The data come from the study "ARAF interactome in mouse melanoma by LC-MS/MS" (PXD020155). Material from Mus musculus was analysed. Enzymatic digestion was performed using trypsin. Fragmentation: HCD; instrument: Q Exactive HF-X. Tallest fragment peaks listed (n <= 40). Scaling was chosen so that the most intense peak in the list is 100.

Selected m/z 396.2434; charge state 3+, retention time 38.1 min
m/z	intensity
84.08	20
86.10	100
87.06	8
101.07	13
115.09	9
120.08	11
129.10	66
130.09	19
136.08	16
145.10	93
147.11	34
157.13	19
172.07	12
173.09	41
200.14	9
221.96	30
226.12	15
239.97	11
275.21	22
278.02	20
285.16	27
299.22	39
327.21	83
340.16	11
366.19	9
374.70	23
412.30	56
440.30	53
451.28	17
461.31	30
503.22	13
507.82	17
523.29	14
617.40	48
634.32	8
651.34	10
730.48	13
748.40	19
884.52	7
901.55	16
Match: TALGNLGVSVKK
Probability: 99%
Mods: none | Explained intensity: 55% | Bonds covered: 7 of 11 | Source protein: DNA-directed RNA polymerase I subunit RPA34 (Polr1g, Q76KJ5) | Observed mass: 1185.708 Da | Residues whose order the peaks leave open: T1-A2, G4-N5, G7-V8, S9-V10
Fragment assignments:
- imm. L/I, 86.10
- a2, 145.10
- y1-H2O, 129.10
- y6, 617.40
- b2, 173.09
- y1, 147.11
- y4, 461.31
- internal LGN, 285.16
- y2, 275.21
- imm. K-NH3, 84.08
- y1-NH3, 130.09
- y10²⁺, 507.82
- y9²⁺, 451.28
- y9, 901.55
- y7, 730.48
- internal GN, 172.07
- imm. N, 87.06
- y9-NH3, 884.52